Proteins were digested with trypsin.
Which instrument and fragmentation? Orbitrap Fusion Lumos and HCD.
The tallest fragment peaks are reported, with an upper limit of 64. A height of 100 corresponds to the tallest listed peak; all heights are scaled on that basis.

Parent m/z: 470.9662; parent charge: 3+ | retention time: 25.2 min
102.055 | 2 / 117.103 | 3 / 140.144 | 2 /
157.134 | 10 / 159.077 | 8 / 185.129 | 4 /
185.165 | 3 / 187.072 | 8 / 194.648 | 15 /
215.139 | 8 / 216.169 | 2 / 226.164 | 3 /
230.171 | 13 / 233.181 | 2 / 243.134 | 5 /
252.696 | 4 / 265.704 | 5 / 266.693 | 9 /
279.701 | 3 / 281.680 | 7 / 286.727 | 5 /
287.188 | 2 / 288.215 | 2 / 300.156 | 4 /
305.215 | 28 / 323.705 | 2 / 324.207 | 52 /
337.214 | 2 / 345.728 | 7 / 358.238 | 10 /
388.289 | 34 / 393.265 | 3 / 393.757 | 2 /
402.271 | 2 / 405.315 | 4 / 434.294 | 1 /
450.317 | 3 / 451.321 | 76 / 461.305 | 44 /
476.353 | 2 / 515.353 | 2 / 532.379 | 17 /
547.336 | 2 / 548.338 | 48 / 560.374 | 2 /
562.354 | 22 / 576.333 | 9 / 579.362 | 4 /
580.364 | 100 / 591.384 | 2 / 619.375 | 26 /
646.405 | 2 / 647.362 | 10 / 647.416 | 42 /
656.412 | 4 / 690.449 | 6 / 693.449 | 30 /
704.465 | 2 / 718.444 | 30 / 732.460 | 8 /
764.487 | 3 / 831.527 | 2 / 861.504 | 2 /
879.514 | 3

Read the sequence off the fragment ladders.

The precursor's neutral mass is 1409.877 Da, given m/z 470.9662 and charge 3+.

Take water plus a proton (19.018) as the start and read the y series from the C-terminus:
y1 451.321: +432.303 = K(+304.21)
y2 580.364: +129.043 = E
y3 693.449: +113.085 = L/I
y4 764.487: +71.038 = A
y5 879.514: +115.027 = D
The gap from the last y ion to the whole peptide (MH+) is 531.37, which corresponds to a gap that fits K(+304.21) + V (order open)

b ladder (N-terminus first), start = proton (1.007):
b2 532.379: +531.372 = a gap that fits K(+304.21) + V (order open)
b? 718.444: +186.065 = a gap that fits W, or A + D, or E + G (order open)
b? 831.527: +113.083 = L/I
The last b ion falls 561.35 short of MH+ minus water, which corresponds to a gap that fits E + K(+304.21) (order open)

From these steps alone: {531.372}DALEK[TMTpro]. Each L may be isoleucine.

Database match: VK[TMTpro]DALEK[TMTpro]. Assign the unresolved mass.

VK[TMTpro] weighs 531.371, for the gap of 531.372.
The peptide's calculated mass is 1409.874 Da.

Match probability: 99%
Annotation:
* 102.06 = Imm-E
* 157.13 = AL-28 internal
* 159.08 = DA-28 internal
* 185.13 = AL internal
* 187.07 = DA internal
* 215.14 = LE-28 internal
* 226.16 = y1(2+)
* 243.13 = LE internal
* 266.69 = b2(2+)
* 281.68 = y2-18(2+)
* 300.16 = DAL internal
* 305.22 = tag ion
* 324.21 = b3(2+)
* 434.29 = y1-17
* 451.32 = y1
* 515.35 = b2-17
* 532.38 = b2
* 548.34 = K[TMTpro]D internal
* 562.35 = y2-18
* 580.36 = y2
* 619.38 = K[TMTpro]DA internal
* 656.41 = y6(2+)
* 690.45 = a4
* 693.45 = y3
* 718.44 = b4
* 732.46 = K[TMTpro]DAL internal
* 764.49 = y4
* 831.53 = b5
* 861.50 = y5-18
* 879.51 = y5